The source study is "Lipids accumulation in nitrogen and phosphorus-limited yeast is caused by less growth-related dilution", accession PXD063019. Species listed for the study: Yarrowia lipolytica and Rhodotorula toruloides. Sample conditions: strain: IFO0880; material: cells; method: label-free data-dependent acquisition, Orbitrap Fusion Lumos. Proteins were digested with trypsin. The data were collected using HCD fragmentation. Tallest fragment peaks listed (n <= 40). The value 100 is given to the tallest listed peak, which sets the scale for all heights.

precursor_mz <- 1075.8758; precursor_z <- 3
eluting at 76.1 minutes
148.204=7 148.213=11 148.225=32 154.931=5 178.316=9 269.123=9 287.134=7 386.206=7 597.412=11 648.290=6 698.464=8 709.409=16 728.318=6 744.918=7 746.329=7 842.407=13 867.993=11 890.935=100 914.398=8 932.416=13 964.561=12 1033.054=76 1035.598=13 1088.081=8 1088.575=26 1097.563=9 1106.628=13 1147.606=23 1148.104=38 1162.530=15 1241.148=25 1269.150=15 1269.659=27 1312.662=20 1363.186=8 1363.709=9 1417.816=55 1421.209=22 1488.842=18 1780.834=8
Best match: ASQVDTSGWTQPSFSSAAPTLAAHETPLVIR (near certain, 99%)
Theoretical neutral mass: 3224.6102 Da | Backbone bonds with an ion: 15 of 30 | Protein match: Proteophosphoglycan ppg4 (FGENESH: predicted gene_1.34, A0A0K3C5Q5) | Species: Rhodotorula toruloides
Peaks accounted for: y20++ 1033.054, y13 1417.816, y22++ iso1 1148.104, y24++ iso1 1269.659, y21-NH3++ 1088.575, y22++ 1147.606, y25++ 1312.662, y14 1488.842, y13++ 709.409, y24++ 1269.150, b9 932.416, y10 1106.628, y9 1035.598, y8 964.561, y5 597.412, b3-H2O 269.123, b9-H2O 914.398, y21-H2O++ 1088.081, y6 698.464, y26++ 1363.186, y14++ 744.918, b8 746.329, b4 386.206, b3 287.134, b8-H2O 728.318